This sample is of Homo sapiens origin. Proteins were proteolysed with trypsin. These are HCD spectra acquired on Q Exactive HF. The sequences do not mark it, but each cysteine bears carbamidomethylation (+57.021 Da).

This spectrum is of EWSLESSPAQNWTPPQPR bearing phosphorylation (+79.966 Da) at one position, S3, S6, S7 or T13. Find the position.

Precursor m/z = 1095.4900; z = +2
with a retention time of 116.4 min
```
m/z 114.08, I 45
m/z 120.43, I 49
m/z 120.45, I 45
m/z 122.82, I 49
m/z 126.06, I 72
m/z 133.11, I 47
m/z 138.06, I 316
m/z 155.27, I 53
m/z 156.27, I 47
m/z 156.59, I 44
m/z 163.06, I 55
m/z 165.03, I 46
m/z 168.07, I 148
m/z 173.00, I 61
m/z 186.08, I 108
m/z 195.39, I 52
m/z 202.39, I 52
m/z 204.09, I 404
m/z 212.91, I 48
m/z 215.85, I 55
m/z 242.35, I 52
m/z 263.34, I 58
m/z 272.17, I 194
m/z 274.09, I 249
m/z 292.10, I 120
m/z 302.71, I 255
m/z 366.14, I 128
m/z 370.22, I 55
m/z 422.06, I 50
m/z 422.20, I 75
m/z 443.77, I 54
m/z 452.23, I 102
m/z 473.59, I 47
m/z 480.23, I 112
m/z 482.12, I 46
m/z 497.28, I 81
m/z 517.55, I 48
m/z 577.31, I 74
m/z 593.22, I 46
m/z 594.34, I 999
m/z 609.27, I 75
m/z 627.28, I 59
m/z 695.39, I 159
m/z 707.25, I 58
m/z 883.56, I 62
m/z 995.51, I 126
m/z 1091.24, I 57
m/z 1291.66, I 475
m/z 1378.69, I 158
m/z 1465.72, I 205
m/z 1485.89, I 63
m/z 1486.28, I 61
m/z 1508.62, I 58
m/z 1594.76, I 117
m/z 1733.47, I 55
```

Fits S3, not S6: y13+ at 1465.72 and y14+ at 1594.76. A fit to y12+ at 1378.69, y13+ at 1465.72 and y14+ at 1594.76 is obtained with S3 and not with S7. For y6+ at 695.39, y11+ at 1291.66 and y13+ at 1465.72, S3 gives a match and placement on T13 gives none. EWS(+79.97)LESSPAQNWTPPQPR, with S3 as the site.

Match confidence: almost certain, 99%
Fragment assignments: 272.17 [y2+] | 497.28 [y4+] | 577.31 [y5-NH3+] | 594.34 [y5+] | 627.28 [b5-H3PO4+] | 695.39 [y6+] | 707.25 [b5-H2O+] | 995.51 [y8+] | 1291.66 [y11+] | 1378.69 [y12+] | 1465.72 [y13+] | 1594.76 [y14+]